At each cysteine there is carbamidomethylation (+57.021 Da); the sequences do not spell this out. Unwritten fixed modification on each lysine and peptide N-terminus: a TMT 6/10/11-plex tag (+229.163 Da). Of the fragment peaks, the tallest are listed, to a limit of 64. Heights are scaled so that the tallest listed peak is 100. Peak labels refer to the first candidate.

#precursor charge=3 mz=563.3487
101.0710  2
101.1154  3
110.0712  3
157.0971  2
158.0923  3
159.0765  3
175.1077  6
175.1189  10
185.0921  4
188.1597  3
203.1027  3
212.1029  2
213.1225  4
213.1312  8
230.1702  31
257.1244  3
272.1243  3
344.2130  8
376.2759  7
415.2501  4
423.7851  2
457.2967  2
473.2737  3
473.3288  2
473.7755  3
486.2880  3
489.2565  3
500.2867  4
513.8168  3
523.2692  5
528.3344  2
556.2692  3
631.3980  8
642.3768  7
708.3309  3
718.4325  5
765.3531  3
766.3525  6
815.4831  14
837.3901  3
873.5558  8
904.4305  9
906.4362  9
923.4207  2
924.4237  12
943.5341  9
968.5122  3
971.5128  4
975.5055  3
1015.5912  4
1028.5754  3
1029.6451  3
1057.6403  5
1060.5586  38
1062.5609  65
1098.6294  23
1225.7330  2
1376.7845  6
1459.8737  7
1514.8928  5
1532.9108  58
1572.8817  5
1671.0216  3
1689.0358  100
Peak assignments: cleaved tag (230.1702); b1 (344.2130); y1 (376.2759); b2 (415.2501); y4 (631.3980); y5 (718.4325); y6 (815.4831); b4 (873.5558); a6 (1029.6451); b6 (1057.6403); b8 (1225.7330)
Putative peptide: NATKPSPASK - 90%
Calculated mass: 1687.0237 Da
Matched intensity: 16%
Backbone bonds with an ion: 7 of 9
Protein: Sideroflexin-5 (SFXN5, Q8TD22)
Position in protein: 153-162
Organism: Homo sapiens
Residues the ladder does not order: T3-K4, P7-A8

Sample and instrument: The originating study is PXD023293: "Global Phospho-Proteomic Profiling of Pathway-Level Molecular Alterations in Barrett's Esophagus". The sample is from Homo sapiens. Sample details: material: esophageal biopsy; multiplexed: Barrett's esophagus, paired adjacent normal and non-Barrett's control biopsies. Proteins were proteolysed with trypsin. Instrument | Q Exactive HF-X. These are deconvoluted peaks, so an ion of higher charge, the precursor included, can appear at its 1+ m/z.